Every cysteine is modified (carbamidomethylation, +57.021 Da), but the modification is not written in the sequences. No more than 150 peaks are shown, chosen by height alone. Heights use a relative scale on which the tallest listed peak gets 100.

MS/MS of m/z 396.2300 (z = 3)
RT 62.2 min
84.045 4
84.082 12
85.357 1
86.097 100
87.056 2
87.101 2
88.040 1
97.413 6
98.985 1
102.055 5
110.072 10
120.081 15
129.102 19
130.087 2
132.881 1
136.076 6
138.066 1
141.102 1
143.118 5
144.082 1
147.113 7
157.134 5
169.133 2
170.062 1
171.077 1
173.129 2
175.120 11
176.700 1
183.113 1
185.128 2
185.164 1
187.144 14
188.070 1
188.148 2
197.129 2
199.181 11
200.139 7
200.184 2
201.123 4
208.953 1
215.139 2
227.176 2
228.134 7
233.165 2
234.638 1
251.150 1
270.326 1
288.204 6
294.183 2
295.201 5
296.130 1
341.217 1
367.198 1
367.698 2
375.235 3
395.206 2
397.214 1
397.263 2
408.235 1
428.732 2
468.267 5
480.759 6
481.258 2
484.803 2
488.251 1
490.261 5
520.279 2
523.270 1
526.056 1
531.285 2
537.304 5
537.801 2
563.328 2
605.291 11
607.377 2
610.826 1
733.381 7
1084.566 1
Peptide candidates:
* LLNLKN[Deamidated]DSLR 99%
Formula: C51H91N15O17
Share of listed intensity explained: 56%
Cleavages seen: 9 of 9
Taxon: Homo sapiens
Measured neutral mass: 1185.668 Da
Annotation:
- 175.120: y1
- 288.204: y2
- 375.235: y3
- 490.261: y4
- 605.291: y5
- 733.381: y6
- 367.198: y6^2
- 480.759: y8^2
- 537.304: y9^2
- 227.176: b2
- 341.217: b3
- 199.181: a2
- 173.129: int(SL-CO)
- 183.113: int(SL-H2O)
- 200.139: int(LN-CO)
- 201.123: int(SL)
- 228.134: int(LN)
- 84.082: Imm-K-NH3
- 86.097: Imm-L/I
- 87.056: Imm-N
- 88.040: Imm-D
- 87.101: Imm-L/I 13C
- 200.184: a2 13C
- 481.258: y8^2 13C
- 537.801: y9^2 13C

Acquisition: The sample was taken from Homo sapiens. Recorded for this sample: strain: K562; material: cultured cells; fraction: SCX fraction 4; method: Q Exactive, label-free. enzyme=trypsin. Note that fragmentation was by HCD.